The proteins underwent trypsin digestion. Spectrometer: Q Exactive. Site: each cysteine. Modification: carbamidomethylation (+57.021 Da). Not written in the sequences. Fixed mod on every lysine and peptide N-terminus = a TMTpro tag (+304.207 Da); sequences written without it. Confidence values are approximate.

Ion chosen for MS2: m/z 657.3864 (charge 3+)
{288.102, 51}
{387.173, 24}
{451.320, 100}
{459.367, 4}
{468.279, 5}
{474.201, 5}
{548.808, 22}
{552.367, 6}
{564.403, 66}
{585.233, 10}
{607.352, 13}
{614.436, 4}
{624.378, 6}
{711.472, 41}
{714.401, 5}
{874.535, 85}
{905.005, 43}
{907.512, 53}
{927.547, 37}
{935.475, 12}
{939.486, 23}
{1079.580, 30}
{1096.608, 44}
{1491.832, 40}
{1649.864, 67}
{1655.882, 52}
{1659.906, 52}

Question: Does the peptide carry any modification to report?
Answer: Nope.

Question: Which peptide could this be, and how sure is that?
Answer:
1. YRPLFDYFLK 99%

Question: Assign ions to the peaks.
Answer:
451.320: y1
874.535: y4
564.403: y2
1096.608: b6
711.472: y3
1079.580: b6-NH3
548.808: b6++
607.352: b2-NH3
624.378: b2
468.279: b1